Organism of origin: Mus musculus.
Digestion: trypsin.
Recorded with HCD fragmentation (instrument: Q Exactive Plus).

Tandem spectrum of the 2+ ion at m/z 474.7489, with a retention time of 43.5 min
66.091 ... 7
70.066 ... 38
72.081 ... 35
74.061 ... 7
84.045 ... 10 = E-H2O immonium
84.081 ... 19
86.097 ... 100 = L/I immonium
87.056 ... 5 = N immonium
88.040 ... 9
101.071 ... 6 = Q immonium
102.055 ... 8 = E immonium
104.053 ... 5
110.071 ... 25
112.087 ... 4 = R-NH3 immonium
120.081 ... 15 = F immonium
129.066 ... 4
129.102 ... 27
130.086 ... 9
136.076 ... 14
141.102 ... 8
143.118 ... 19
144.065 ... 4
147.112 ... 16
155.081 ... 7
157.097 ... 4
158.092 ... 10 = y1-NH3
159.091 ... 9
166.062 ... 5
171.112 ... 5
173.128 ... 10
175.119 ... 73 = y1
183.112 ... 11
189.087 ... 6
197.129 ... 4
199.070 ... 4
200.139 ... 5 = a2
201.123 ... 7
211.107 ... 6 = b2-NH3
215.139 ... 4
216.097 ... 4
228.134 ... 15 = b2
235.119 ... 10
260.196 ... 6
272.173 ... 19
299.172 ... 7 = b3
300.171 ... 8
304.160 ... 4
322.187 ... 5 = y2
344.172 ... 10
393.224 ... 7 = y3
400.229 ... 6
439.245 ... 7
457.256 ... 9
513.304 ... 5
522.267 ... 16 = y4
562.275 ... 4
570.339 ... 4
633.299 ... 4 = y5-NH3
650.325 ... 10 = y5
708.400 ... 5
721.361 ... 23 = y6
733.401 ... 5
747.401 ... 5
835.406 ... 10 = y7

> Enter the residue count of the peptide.
The peptide has 8 residues.

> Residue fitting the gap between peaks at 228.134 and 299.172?
Subtraction gives 71.038, which matches the residue mass of alanine (A) (71.037).

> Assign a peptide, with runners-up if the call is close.
LNAQEAFR (0.99)

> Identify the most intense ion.
m/z 86.097 = L/I immonium; the immonium ion of leucine or isoleucine.

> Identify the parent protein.
Integrin beta-8 (Itgb8, Q0VBD0), residues 757 to 764.

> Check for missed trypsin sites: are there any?
None.